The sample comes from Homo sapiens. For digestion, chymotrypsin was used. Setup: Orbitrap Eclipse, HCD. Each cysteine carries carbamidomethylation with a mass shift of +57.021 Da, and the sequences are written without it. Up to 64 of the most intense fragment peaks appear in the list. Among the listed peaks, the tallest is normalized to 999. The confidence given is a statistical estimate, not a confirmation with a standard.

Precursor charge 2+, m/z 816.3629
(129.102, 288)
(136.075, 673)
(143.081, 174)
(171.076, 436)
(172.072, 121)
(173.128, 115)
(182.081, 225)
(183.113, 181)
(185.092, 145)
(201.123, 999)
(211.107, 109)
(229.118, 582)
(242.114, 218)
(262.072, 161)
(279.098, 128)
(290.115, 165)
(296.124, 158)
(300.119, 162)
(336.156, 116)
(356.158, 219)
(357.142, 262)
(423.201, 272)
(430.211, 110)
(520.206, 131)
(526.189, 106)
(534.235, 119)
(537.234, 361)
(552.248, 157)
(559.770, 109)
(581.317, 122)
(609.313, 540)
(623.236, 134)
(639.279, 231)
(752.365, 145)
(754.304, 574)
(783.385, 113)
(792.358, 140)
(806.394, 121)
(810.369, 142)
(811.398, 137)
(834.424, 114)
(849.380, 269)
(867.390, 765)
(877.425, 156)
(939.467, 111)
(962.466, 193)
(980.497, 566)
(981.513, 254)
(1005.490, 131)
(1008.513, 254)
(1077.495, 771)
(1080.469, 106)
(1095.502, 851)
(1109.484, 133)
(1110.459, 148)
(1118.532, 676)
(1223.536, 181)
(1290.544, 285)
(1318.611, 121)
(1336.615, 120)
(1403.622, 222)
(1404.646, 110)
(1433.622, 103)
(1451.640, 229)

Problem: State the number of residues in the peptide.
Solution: Its length is 15 residues.

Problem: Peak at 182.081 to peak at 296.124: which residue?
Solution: Taking the difference yields 114.043, in agreement with asparagine (N), residue mass 114.043.

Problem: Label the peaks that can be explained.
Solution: 201.123 a2, 1095.502 b10, 1077.495 b10-H2O, 867.390 b8, 136.075 Imm-Y, 229.118 b2, 537.234 y5, 1290.544 y12, 423.201 internal-HGID, 849.380 b8-H2O, 357.142 internal-DPSG, 182.081 y1, 1403.622 y13, 356.158 internal-PSGN, 242.114 internal-PSG, 962.466 b9-H2O, 300.119 internal-DPS, 296.124 y2, 185.092 internal-PS, 810.369 b7, 792.358 b7-H2O, 520.206 y5-NH3, 279.098 y2-NH3, 1318.611 b13-H2O, 172.072 internal-GN, 1336.615 b13, 211.107 b2-H2O, 1433.622 b14-NH3

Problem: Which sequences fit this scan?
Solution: EVISDEHGIDPSGNY (confident, 99%)

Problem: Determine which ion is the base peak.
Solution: Identity of m/z 201.123: a2 - the first 2 residues (EV), charge 1+, minus CO.

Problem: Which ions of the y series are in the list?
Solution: y1, y2, y5, y12 and y13.